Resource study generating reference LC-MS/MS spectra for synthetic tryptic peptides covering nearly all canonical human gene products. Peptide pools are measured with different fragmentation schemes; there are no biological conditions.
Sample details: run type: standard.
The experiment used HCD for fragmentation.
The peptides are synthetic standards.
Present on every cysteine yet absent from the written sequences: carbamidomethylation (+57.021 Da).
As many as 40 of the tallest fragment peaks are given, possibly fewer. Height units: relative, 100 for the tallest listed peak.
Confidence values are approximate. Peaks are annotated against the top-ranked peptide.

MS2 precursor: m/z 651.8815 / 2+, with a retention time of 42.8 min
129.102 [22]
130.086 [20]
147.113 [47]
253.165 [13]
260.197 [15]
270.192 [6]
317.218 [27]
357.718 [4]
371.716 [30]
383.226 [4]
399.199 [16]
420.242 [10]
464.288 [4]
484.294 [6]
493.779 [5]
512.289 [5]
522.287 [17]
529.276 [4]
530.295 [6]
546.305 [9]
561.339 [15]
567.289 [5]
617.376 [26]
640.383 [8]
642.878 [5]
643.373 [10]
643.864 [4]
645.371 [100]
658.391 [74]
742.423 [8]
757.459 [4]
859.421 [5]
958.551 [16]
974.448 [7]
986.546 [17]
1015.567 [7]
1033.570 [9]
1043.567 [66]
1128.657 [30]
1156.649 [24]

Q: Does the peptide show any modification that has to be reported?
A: Negative.

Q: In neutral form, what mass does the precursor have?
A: 1301.748 Da. Working: subtract the proton mass 1.00728 from the m/z, then multiply by 2.

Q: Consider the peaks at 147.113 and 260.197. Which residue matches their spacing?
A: Delta = 113.084; match: leucine or isoleucine (L/I) (residue mass 113.084).

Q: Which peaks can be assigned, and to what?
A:
147.113,y1+ +K
260.197,y2+ +I
317.218,y3+ +G
464.288,y4+ +F
561.339,y5+ +P
658.391,y6+ +P
757.459,y7+ +V
1033.570,y9+ +EF
270.192,b2+ +IR
546.305,b4+ +EF
645.371,b5+ +V
742.423,b6+ +P
371.716,b6++
420.242,b7++ +P
986.546,b8+ +F
493.779,b8++
1043.567,b9+ +G
522.287,b9++
1156.649,b10+ +I
129.102,y1-H2O+
130.086,y1-NH3+
1015.567,y9-H2O+
253.165,b2-NH3+
529.276,b4-NH3+
617.376,a5+
958.551,a8+
1128.657,a10+
642.878,p-H2O++
643.373,p-NH3++
512.289,internal PPFGI

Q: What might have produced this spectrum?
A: IREFVPPFGIK (99%)

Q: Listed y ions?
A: y1, y2, y3, y4, y5, y6, y7 and y9.

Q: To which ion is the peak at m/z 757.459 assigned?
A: The signal at m/z 757.459 is annotated y7+: the last 7 residues (VPPFGIK), charge 1+.